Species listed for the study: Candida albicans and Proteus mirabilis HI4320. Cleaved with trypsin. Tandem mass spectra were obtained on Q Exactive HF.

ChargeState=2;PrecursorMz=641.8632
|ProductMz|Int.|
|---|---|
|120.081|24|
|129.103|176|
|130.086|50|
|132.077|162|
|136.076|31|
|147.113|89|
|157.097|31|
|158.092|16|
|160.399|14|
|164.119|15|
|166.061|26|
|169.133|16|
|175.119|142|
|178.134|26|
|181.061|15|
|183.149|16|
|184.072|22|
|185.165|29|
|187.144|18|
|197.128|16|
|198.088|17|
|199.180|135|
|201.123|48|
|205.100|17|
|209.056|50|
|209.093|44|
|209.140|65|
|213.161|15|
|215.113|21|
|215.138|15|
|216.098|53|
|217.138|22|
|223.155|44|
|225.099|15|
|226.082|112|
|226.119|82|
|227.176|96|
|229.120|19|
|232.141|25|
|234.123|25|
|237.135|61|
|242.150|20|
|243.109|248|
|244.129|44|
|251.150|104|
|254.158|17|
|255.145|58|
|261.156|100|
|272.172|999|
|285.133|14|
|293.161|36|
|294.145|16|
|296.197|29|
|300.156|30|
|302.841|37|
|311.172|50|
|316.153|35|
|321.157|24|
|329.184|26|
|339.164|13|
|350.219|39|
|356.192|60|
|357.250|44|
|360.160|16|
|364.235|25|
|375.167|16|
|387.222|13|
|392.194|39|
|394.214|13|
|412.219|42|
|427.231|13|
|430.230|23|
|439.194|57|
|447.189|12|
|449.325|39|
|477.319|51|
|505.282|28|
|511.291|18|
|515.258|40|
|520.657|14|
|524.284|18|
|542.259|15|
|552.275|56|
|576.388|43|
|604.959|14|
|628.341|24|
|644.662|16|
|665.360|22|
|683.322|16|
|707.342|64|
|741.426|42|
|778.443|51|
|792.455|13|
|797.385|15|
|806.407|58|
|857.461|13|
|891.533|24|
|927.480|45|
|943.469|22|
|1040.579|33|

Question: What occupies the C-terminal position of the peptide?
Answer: Lysine, symbol K.

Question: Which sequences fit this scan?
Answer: LLLHVSDLMNK
Conf.: very strong
Other candidates: n/a

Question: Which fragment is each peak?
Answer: 129.103 y1-18, 199.180 a2, 261.156 y2, 227.176 b2, 147.113 y1, 707.342 y6, 806.407 y7, 477.319 b4, 778.443 b7, 130.086 y1-17, 244.129 y2-17, 576.388 b5, 449.325 a4, 392.194 y3, 505.282 y4, 891.533 b8, 943.469 y8, 375.167 y3-17
Probable second peptide in the scan: NQIADLIGADPR, charge 2, m/z 641.84; its peaks: 175.119 y1, 243.109 b2, 272.172 y2, 356.192 b3, 427.231 b4, 515.258 y5, 542.259 b5, 628.341 y6, 741.426 y7, 1040.579 y10